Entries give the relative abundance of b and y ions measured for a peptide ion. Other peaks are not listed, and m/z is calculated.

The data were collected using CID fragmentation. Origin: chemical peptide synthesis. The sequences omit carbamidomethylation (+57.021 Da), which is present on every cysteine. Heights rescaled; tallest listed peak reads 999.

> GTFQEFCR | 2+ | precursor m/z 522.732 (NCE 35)
159.076	15	b2
175.119	102	y1
306.134	30	y4(2+)
306.145	30	b3
335.150	216	y2
370.163	47	y5(2+)
434.203	126	b4
443.697	999	y6(2+)
482.218	395	y3
494.221	69	y7(2+)
563.246	161	b5
611.261	534	y4
710.314	96	b6
739.319	354	y5
870.345	145	b7
886.388	110	y6
987.435	1	y7

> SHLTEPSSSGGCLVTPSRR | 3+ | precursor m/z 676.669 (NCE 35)
225.098	134	b2
258.156	3	y4(2+)
308.680	6	y5(2+)
331.220	1	y2
333.166	1	b6(2+)
338.182	137	b3
358.214	2	y6(2+)
414.756	1	y7(2+)
418.252	4	y3
420.198	1	b8(2+)
439.230	30	b4
492.225	2	b10(2+)
515.305	10	y4
520.736	2	b11(2+)
523.282	7	y9(2+)
568.273	107	b5
595.309	11	y11(2+)
600.751	5	b12(2+)
616.353	7	y5
638.825	16	y12(2+)
657.293	4	b13(2+)
665.325	137	b6
682.341	1	y13(2+)
706.827	1	b14(2+)
715.421	3	y6
730.867	382	y14(2+)
752.357	3	b7
757.351	2	b15(2+)
795.389	158	y15(2+)
828.505	7	y7
839.389	2	b8
845.912	867	y16(2+)
849.394	3	b17(2+)
902.455	999	y17(2+)
927.444	7	b18(2+)
970.984	1	y18(2+)
983.443	1	b10
988.536	1	y8
1045.557	1	y9
1102.579	1	y10
1200.495	1	b12
1313.579	1	b13
1460.727	1	y14
1513.695	1	b15

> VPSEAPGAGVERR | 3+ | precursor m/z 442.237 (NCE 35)
166.114	71	y2(2+)
175.119	17	y1
197.128	158	b2
230.635	1	y3(2+)
280.169	2	y4(2+)
284.160	12	b3
308.680	4	y5(2+)
331.220	50	y2
344.198	4	y6(2+)
372.709	10	y7(2+)
413.203	102	b4
421.236	155	y8(2+)
456.754	181	y9(2+)
460.263	6	y3
484.240	14	b5
521.275	119	y10(2+)
559.331	2	y4
564.791	999	y11(2+)
575.796	19	b12(2+)
581.293	5	b6
613.318	815	y12(2+)
616.353	5	y5
638.314	4	b7
687.390	1	y6
709.352	9	b8
744.411	3	y7
766.373	4	b9
841.464	1	y8
865.441	1	b10
994.484	22	b11

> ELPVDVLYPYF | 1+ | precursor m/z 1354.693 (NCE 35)
426.202	16	y3
439.255	11	b4
554.282	15	b5
589.266	112	y4
653.350	50	b6
702.350	27	y5
766.435	128	b7
801.418	20	y6
916.445	13	y7
929.498	999	b8
1015.513	8	y8
1026.551	40	b9
1112.566	98	y9
1189.614	428	b10
1225.650	16	y10

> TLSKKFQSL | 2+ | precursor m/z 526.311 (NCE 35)
215.139	215	b2
219.134	101	y2
279.684	1	b5(2+)
302.171	35	b3
347.193	21	y3
353.218	3	b6(2+)
375.729	16	y6(2+)
417.248	25	b7(2+)
419.245	904	y7(2+)
430.266	28	b4
460.764	77	b8(2+)
475.787	218	y8(2+)
494.261	46	y4
558.361	57	b5
622.356	201	y5
705.429	68	b6
750.451	149	y6
833.488	135	b7
837.483	999	y7
920.520	7	b8
950.567	8	y8

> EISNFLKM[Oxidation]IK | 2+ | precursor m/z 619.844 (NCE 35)
243.134	94	b2
260.197	44	y2
330.166	42	b3
398.243	49	y6(2+)
407.232	292	y3
444.209	62	b4
455.265	102	y7(2+)
490.250	132	b8(2+)
498.781	911	y8(2+)
535.327	315	y4
555.323	516	y9(2+)
591.277	999	b5
648.411	313	y5
704.361	104	b6
795.480	188	y6
832.456	116	b7
909.523	119	y7
979.492	207	b8
996.555	405	y8
1092.576	350	b9
1109.639	53	y9

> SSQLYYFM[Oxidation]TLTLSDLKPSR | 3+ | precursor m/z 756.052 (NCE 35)
244.153	3	y4(2+)
262.151	1	y2
303.130	46	b3
358.208	11	y6(2+)
359.204	27	y3
401.725	8	y7(2+)
416.214	106	b4
458.267	5	y8(2+)
487.299	13	y4
508.790	34	y9(2+)
565.332	13	y10(2+)
579.277	90	b5
600.383	27	y5
615.856	47	y11(2+)
689.374	86	y12(2+)
715.410	17	y6
742.341	56	b6
762.908	51	y13(2+)
802.442	17	y7
844.440	701	y14(2+)
889.409	13	b7
915.526	8	y8
925.971	999	y15(2+)
982.514	501	y16(2+)
1016.573	12	y9
1036.444	6	b8
1046.519	78	b18(2+)
1046.543	78	y17(2+)
1090.059	3	y18(2+)
1129.658	4	y10
1137.492	40	b9
1230.705	6	y11
1250.576	4	b10
1351.624	1	b11
1551.740	1	b13

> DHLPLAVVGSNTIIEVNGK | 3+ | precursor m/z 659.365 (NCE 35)
204.134	27	y2
209.126	2	y4(2+)
253.093	41	b2
288.661	30	b5(2+)
318.177	267	y3
324.179	15	b6(2+)
330.190	8	y6(2+)
366.177	57	b3
373.713	131	b7(2+)
386.732	16	y7(2+)
417.246	333	y4
423.248	142	b8(2+)
437.256	39	y8(2+)
451.758	166	b9(2+)
494.277	55	y9(2+)
495.274	119	b10(2+)
537.793	50	y10(2+)
546.288	406	y5
552.296	103	b11(2+)
566.304	92	y11(2+)
576.314	62	b5
602.820	630	b12(2+)
615.838	399	y12(2+)
647.351	999	b6
659.362	28	b13(2+)
659.372	28	y6
665.372	18	y13(2+)
715.904	315	b14(2+)
746.420	437	b7
757.433	41	y15(2+)
772.456	346	y7
780.425	435	b15(2+)
845.488	230	b8
862.501	11	y17(2+)
873.504	188	y8
886.981	304	b17(2+)
902.509	88	b9
915.491	69	b18(2+)
931.031	30	y18(2+)
987.547	52	y9
989.541	23	b10
1074.579	62	y10
1103.584	29	b11
1131.600	86	y11
1204.632	20	b12
1230.669	22	y12
1317.716	3	b13
1430.800	5	b14

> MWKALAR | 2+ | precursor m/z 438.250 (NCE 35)
175.119	40	y1
246.156	49	y2
259.133	3	b4(2+)
279.690	91	y5(2+)
318.127	400	b2
351.194	4	b6(2+)
359.240	147	y3
372.729	215	y6(2+)
430.277	708	y4
446.222	18	b3
517.259	73	b4
558.372	999	y5
630.343	26	b5
701.380	29	b6
744.452	140	y6

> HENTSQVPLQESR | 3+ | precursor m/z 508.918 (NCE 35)
175.119	32	y1
196.100	1	y3(2+)
260.130	5	y4(2+)
262.151	16	y2
267.109	24	b2
285.119	24	b5(2+)
349.149	157	b6(2+)
365.198	999	y6(2+)
381.152	7	b3
391.194	35	y3
398.683	695	b7(2+)
414.732	115	y7(2+)
447.209	68	b8(2+)
478.762	66	y8(2+)
482.199	72	b4
503.751	2	b9(2+)
519.252	63	y4
522.278	4	y9(2+)
567.781	27	b10(2+)
569.231	66	b5
632.302	57	b11(2+)
632.336	57	y5
675.818	46	b12(2+)
694.344	20	y12(2+)
697.290	428	b6
729.389	864	y6
796.358	355	b7
828.457	49	y7
956.516	14	y8
1006.495	3	b9

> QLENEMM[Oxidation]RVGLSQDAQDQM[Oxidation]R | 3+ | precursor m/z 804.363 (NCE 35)
242.150	40	b2
283.124	10	y4(2+)
322.154	96	y2
347.153	41	y5(2+)
371.193	59	b3
382.671	28	y6(2+)
440.185	47	y7(2+)
450.213	403	y3
485.235	123	b4
504.214	186	y8(2+)
547.730	357	y9(2+)
565.240	819	y4
574.265	186	b9(2+)
602.776	144	b10(2+)
614.278	114	b5
632.783	296	y11(2+)
659.318	516	b11(2+)
682.317	192	y12(2+)
693.298	684	y5
702.834	244	b12(2+)
745.319	203	b6
760.368	538	y13(2+)
764.336	999	y6
766.863	585	b13(2+)
824.377	170	b14(2+)
833.885	330	y14(2+)
859.895	241	b15(2+)
879.362	745	y7
892.354	82	b7
899.406	437	y15(2+)
923.925	244	b16(2+)
981.438	268	b17(2+)
1007.421	400	y8
1020.948	223	y17(2+)
1045.468	123	b18(2+)
1048.455	154	b8
1094.453	731	y9
1118.985	158	b19(2+)
1147.523	244	b9
1207.537	103	y10
1264.559	299	y11
1317.629	161	b11
1363.627	24	y12
1404.661	47	b12
1532.720	24	b13

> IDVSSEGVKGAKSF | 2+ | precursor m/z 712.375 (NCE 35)
229.118	45	b2
253.118	56	y2
328.187	38	b3
381.213	76	y3
397.232	35	y8(2+)
415.219	41	b4
452.250	24	y4
458.243	6	b9(2+)
461.753	9	y9(2+)
502.251	15	b5
505.269	60	y10(2+)
509.272	144	y5
522.272	10	b11(2+)
548.785	178	y11(2+)
586.320	103	b12(2+)
598.320	999	y12(2+)
629.836	642	b13(2+)
631.293	70	b6
637.367	270	y6
655.833	210	y13(2+)
688.315	44	b7
736.435	58	y7
787.383	104	b8
793.457	317	y8
915.478	33	b9
922.499	125	y9
972.500	31	b10
1009.531	196	y10
1043.537	327	b11
1096.563	277	y11
1171.632	149	b12
1195.632	51	y12
1258.664	3	b13
1310.659	8	y13

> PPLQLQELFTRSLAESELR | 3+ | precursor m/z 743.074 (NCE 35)
209.126	2	y3(2+)
288.203	284	y2
308.197	48	b3
317.164	14	y5(2+)
409.224	12	y7(2+)
417.246	26	y3
436.255	131	b4
504.278	254	y4
530.791	58	y9(2+)
549.340	78	b5
581.315	99	y10(2+)
633.320	86	y5
654.849	210	y11(2+)
662.375	226	b11(2+)
677.398	144	b6
704.357	235	y6
711.391	999	y12(2+)
762.433	117	b13(2+)
775.912	174	y13(2+)
806.441	182	b7
817.441	77	y7
839.942	488	y14(2+)
862.473	359	b15(2+)
896.484	814	y15(2+)
904.473	147	y8
905.989	170	b16(2+)
919.525	143	b8
960.513	876	y16(2+)
970.510	622	b17(2+)
1027.052	82	b18(2+)
1060.575	143	y9
1065.581	783	y18(2+)
1066.593	338	b9
1161.622	11	y10
1167.641	17	b10
1323.742	12	b11
1410.774	5	b12
1421.775	7	y12
1594.895	5	b14
1723.938	6	b15

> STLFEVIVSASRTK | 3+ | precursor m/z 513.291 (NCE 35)
147.113	1	y1
189.087	58	b2
246.150	5	y4(2+)
248.160	4	y2
302.171	11	b3
325.185	22	y6(2+)
374.719	17	y7(2+)
404.262	8	y3
431.261	22	y8(2+)
449.239	27	b4
480.795	57	y9(2+)
491.294	55	y4
545.317	70	y10(2+)
562.331	18	y5
578.282	8	b5
618.851	259	y11(2+)
649.363	29	y6
675.393	999	y12(2+)
677.350	21	b6
696.380	9	b13(2+)
725.917	27	y13(2+)
748.431	7	y7
790.435	3	b7
861.515	4	y8
960.584	1	y9
1047.572	1	b10
1236.695	1	y11